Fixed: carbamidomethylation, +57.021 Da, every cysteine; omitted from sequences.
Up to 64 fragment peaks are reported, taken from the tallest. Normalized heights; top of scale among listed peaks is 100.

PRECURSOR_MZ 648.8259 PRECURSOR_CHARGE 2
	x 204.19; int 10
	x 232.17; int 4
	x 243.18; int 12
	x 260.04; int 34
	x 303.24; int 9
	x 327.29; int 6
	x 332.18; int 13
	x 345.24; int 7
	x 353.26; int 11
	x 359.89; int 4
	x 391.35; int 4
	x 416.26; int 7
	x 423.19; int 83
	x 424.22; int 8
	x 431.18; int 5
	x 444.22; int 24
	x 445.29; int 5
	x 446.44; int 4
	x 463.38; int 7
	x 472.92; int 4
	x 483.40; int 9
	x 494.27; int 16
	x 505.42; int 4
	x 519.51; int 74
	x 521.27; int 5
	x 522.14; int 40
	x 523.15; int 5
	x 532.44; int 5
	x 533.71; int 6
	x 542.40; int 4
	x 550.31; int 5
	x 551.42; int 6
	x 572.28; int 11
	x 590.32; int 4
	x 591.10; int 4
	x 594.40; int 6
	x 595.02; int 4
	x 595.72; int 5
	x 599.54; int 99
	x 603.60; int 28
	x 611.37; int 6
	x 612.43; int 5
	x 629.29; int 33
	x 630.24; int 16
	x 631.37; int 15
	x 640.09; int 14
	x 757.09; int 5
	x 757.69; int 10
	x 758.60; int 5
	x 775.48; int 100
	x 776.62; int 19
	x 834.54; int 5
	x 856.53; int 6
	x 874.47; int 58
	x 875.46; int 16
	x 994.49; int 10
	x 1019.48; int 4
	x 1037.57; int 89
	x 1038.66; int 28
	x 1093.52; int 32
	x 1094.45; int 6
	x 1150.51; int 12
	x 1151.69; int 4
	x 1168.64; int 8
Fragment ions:
y2 +GK: 204.19
y3 +V: 303.24
y5 +SC: 550.31
y7 +KP: 775.48
y8 +V: 874.47
y9 +Y: 1037.57
y9++: 519.51
y10++ +C: 599.54
b2 +VC: 260.04
b3 +Y: 423.19
b4 +V: 522.14
b7 +KPS: 834.54
b8 +C: 994.49
b9 +V: 1093.52
b10 +G: 1150.51
y8-H2O: 856.53
y9-H2O: 1019.48
a2: 232.17
a4: 494.27
prec-H2O++: 640.09
b3 iso1: 424.22
b4 iso1: 523.15
y7 iso1: 776.62
y8 iso1: 875.46
y9 iso1: 1038.66
b9 iso1: 1094.45
b10 iso1: 1151.69
Top candidate: VCYVKPSCVGK
ID confidence: confident
Runners-up: none found
Modifications: only the fixed ones
Chemical formula: C56H93N15O16S2
Calculated monoisotopic mass: 1295.6366 Da
Mass error: +0.5 ppm
Measured neutral mass: 1295.637 Da
Stretches of unproven order: K5-P6

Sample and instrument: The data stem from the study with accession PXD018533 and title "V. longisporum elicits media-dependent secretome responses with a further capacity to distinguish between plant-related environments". Source organism: Verticillium longisporum. Recorded for this sample: strain: Vl43; material: culture supernatant (exoproteome); medium: simulated xylem medium; time: 4 days in test medium after 4 days pre-culture. Digestion was done with trypsin. Precursors were fragmented using CID; instrument: LTQ Orbitrap Velos. Fragments were measured at unit resolution, so match them within 0.5 m/z.